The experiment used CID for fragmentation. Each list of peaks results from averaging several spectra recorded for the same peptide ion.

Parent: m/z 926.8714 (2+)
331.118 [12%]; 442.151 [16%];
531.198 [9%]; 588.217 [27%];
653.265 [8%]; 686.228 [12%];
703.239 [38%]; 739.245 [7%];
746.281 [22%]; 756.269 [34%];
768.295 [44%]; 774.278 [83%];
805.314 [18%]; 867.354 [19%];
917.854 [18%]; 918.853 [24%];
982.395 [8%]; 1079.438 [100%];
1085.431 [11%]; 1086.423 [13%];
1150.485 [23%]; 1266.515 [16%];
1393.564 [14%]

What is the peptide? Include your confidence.
DQSEQDAPDVDDDFEK, secure, 99%

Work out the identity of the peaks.
331.118 is b3+ | 442.151 is b4-H2O+ | 588.217 is b5+ | 653.265 is y5+ | 686.228 is b6-NH3+ | 703.239 is b6+ | 746.281 is a7+ | 756.269 is b7-H2O+ | 768.295 is y6+ | 774.278 is b7+ | 805.314 is y14++ | 867.354 is y7+ | 917.854 is precursor-H2O++ | 982.395 is y8+ | 1079.438 is y9+ | 1085.431 is b10+ | 1086.423 is b10+ isotope | 1150.485 is y10+ | 1393.564 is y12+

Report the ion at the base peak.
The peak at m/z 1079.438 belongs to y9+, i.e. the last 9 residues (PDVDDDFEK), charge 1+.

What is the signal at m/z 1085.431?
m/z 1085.431 is assigned as b10+, that is, the first 10 residues (DQSEQDAPDV), charge 1+.

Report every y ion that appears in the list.
y5, y6, y7, y8, y9, y10, y12 and y14.

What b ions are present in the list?
b3, b5, b6, b7 and b10.